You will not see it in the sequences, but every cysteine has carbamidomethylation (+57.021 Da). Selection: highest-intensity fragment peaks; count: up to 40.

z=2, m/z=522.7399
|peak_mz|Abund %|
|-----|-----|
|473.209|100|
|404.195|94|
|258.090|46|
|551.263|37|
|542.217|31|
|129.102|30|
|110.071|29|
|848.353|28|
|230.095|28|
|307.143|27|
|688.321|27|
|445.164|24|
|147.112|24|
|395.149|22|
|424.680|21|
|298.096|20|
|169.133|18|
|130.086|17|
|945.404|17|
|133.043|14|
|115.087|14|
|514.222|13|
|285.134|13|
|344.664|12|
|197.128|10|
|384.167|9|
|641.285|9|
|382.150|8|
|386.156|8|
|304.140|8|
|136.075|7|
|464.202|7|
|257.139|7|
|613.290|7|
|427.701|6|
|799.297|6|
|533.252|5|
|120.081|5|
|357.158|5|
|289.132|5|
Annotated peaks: 110.071 [H immonium], 120.081 [F immonium], 129.102 [y(1)-H2O], 130.086 [y(1)-NH3], 133.043 [C(cam) immonium], 147.112 [y(1)], 169.133 [a(2)], 197.128 [b(2)], 230.095 [internal-PC-CO], 257.139 [internal-HF-CO], 258.090 [internal-PC], 285.134 [internal-HF], 289.132 [y(2)-H2O], 298.096 [internal-CH], 307.143 [y(2)], 344.664 [y(5)²⁺], 357.158 [b(3)], 395.149 [internal-PCH], 404.195 [y(3)], 424.680 [y(6)²⁺], 445.164 [internal-CHF], 473.209 [y(7)²⁺], 514.222 [p-NH3²⁺], 533.252 [y(4)-H2O], 542.217 [internal-PCHF], 551.263 [y(4)], 613.290 [a(5)], 641.285 [b(5)], 688.321 [y(5)], 799.297 [internal-PCHFPC], 848.353 [y(6)], 945.404 [y(7)]
Candidate: VPCHFPCK - 99%
Theoretical neutral mass: 1043.4681 Da
Precursor error: -2.7 ppm
Intensity explained: 92%
Backbone bonds with an ion: 7 of 7
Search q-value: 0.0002
Protein's organism: Homo sapiens
Observed mass: 1043.465 Da
Stretches of unproven order: none

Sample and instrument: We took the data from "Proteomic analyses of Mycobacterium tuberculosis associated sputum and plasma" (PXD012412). The study covers Mycobacterium tuberculosis and Homo sapiens. Experimental condition: extract: FASP tryptic digest. The proteins had been digested by trypsin. Data were collected with HCD fragmentation on Q Exactive.